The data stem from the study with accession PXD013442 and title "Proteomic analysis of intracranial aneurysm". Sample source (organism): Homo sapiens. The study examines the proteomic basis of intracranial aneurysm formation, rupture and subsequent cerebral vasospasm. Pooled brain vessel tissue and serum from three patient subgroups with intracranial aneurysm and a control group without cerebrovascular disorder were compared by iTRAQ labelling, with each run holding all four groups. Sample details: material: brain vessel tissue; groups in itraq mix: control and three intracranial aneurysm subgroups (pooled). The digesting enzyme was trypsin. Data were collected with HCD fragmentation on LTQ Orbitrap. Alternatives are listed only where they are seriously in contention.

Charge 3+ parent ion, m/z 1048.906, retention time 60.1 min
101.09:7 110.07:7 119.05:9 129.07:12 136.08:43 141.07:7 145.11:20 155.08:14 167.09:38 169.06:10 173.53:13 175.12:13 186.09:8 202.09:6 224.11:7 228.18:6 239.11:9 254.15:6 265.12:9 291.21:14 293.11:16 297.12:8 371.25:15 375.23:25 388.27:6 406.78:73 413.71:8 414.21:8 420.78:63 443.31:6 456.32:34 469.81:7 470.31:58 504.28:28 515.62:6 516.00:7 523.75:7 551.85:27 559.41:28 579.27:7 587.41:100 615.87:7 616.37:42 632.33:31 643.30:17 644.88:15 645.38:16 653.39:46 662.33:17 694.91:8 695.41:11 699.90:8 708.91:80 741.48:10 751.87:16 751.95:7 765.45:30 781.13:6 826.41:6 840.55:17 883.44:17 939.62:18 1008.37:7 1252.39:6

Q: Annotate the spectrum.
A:
175.12: y1+ +R
375.23: y3+ +VT
504.28: y4+ +E
632.33: y5+ +Q
826.41: y6+ +H[Carbamidomethyl]
413.71: y6++
883.44: y7+ +G
523.75: y8++ +Y
751.87: y12++
587.41: b3+ +[iTRAQ4plex]-GLK[iTRAQ4plex]
741.48: b5+ +PG
371.25: b5++
840.55: b6+ +V
420.78: b6++
939.62: b7+ +V
470.31: b7++
551.85: b8++ +Y
616.37: b9++ +E
644.88: b10++ +G
708.91: b11++ +Q
765.45: b12++ +L
579.27: y9-NH3++
643.30: y10-NH3++
699.90: b11-H2O++
559.41: a3+
155.08: internal-PG
186.09: internal-GQ
254.15: internal-PGV
265.12: internal-YE-CO
293.11: internal-YE
110.07: imm(H)
136.08: imm(Y)
145.11: whole tag
414.21: y6++ isotope
645.38: b10++ isotope

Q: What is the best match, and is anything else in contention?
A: [iTRAQ4plex]-GLK[iTRAQ4plex]PGVVYEGQLISIQQYGH[Carbamidomethyl]QEVTR
P(correct): 0.90

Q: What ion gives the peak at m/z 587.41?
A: m/z 587.41 is identified as b3+, representing the first 3 residues (GLK), charge 1+.

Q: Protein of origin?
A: Fibronectin (FN1, P02751), residues 670 to 694.

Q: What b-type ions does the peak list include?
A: b3, b5, b6, b7, b8, b9, b10, b11 and b12.

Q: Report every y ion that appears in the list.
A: y1, y3, y4, y5, y6, y7, y8 and y12.